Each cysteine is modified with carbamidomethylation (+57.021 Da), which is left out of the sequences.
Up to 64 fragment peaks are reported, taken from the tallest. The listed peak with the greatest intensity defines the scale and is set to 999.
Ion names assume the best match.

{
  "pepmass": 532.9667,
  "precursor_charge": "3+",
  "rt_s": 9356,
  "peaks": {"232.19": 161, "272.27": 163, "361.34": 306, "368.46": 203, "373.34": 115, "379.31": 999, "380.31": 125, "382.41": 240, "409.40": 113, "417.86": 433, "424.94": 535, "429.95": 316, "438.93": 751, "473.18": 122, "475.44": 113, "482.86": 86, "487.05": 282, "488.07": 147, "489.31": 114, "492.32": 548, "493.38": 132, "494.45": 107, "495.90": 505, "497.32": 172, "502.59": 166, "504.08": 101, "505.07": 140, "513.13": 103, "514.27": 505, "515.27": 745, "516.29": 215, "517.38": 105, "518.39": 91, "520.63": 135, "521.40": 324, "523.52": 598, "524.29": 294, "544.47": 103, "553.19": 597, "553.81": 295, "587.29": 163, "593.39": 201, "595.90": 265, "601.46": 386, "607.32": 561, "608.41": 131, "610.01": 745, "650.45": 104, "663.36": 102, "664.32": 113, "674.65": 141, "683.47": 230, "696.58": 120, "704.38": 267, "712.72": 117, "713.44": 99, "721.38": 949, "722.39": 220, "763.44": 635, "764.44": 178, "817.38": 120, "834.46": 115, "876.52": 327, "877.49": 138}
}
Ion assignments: 232.19 is y2, 379.31 is y3, 492.32 is y4, 607.32 is y5, 721.38 is y6, 834.46 is y7, 417.86 is y7(2+), 593.39 is b6, 650.45 is b7, 763.44 is b8, 382.41 is b8(2+), 876.52 is b9, 438.93 is b9(2+), 495.90 is b10(2+), 553.19 is b11(2+), 610.01 is b12(2+), 683.47 is b13(2+), 373.34 is b8-18(2+), 429.95 is b9-18(2+), 361.34 is y6(2+) or y3-18, 380.31 is y3+i, 493.38 is y4+i, 608.41 is y5+i, 722.39 is y6+i, 764.44 is b8+i, 877.49 is b9+i
Suggested sequence: TAAHLVGLLNDLFGR
Certainty: 0.99
Next best: none
Modified residues: none
Monoisotopic mass: 1595.8784 Da
Share of listed intensity explained: 55%
Bond coverage: 8 of 14

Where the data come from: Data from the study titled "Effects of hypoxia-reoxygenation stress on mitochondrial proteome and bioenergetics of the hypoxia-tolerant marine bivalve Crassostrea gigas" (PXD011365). Sample organism: Magallana gigas. Sample details: material: gill mitochondria; extract: phosphoprotein-enriched mitochondrial proteins. Protease used: trypsin. Precursor fragmentation: CID. MS2 resolution: low (0.5 m/z tolerance).